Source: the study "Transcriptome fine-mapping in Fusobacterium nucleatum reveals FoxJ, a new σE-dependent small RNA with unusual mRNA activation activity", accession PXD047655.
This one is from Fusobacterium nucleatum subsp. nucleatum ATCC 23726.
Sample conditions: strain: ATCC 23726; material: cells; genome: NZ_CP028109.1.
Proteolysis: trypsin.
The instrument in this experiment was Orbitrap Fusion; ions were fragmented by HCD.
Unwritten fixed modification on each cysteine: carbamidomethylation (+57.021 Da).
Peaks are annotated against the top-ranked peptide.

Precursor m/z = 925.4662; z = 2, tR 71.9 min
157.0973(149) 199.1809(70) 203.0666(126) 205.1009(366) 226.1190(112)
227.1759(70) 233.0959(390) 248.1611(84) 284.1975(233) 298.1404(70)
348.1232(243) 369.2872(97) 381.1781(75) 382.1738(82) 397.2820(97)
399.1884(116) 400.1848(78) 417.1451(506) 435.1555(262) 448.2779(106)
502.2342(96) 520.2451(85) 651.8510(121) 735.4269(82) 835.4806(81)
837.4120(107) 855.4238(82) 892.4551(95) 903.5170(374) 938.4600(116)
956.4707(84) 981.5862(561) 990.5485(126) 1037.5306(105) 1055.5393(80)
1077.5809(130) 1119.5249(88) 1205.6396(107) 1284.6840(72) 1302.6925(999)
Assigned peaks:
ion	m/z
internal DS	203.0666
a2	205.1009
internal PGA	226.1190
b2	233.0959
y2	248.1611
b3	348.1232
internal PGASS	400.1848
b4-18	417.1451
b4	435.1555
y4	448.2779
y14^2	651.8510
y7	735.4269
y9	903.5170
y10	990.5485
y11	1077.5809
y13	1205.6396
y14-18	1284.6840
y14	1302.6925
ID: TMDSIPGASSPASSITVTK 99%
Monoisotopic mass: 1848.9139 Da | Precursor mass error: +2.1 ppm | Intensity explained: 62% | Bonds covered: 11 of 18 | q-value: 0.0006 | Source protein: Lipoprotein (HMPREF0397_1916, D5RFD1) | Protein positions: 127-145 | Measured neutral mass: 1848.918 Da | Order taken from the database: T1-M2, G7-A8, P11-A12, S13-I15, T16-V17, T18-K19